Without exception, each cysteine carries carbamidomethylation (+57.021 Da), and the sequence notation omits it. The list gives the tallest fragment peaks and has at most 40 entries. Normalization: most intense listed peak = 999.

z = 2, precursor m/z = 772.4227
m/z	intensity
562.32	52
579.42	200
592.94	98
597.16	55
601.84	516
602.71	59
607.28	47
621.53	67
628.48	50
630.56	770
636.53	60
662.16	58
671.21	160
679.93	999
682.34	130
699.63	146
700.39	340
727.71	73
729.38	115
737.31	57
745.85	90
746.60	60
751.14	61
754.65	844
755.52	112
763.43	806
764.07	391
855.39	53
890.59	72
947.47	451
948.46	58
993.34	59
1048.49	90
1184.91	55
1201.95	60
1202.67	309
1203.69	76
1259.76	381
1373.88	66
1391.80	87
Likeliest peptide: GQVGPGTGPLELEGVK(+6.02)
Estimated confidence: confident, 99%
Formula: C61[13C]6H112N18O23
Monoisotopic mass: 1542.8349 Da
Mass error: -2.6 ppm
Share of listed intensity explained: 65%
Backbone bonds with an ion: 8 of 15
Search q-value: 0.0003
Neutral mass: 1542.831 Da
Peak assignments:
| m/z | ion |
|---|---|
| 679.93 | y14++ |
| 763.43 | parent-H2O++ |
| 630.56 | y13++ |
| 601.84 | y12++ |
| 947.47 | y9 |
| 1259.76 | y13 |
| 1202.67 | y12 |
| 579.42 | b7-H2O |
| 671.21 | y14-H2O++ |
| 592.94 | y12-H2O++ |
| 1048.49 | y10 |
| 1391.80 | b15 |
| 1203.69 | y12 isotope |
| 890.59 | y8 |
| 621.53 | y13-H2O++ |
| 1373.88 | b15-H2O |
| 993.34 | b11 |
| 948.46 | y9 isotope |
| 597.16 | b7 |

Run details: Sample: Mus musculus. Conditions of this sample: strain: TtT/GF; material: cultured cells; silac mix: vehicle (light) and SB431542 TGFβ receptor I inhibitor (heavy); fraction: fraction 4. Protease used: trypsin. The instrument used was LTQ Orbitrap. Expect fragment mass errors of up to 0.5 m/z.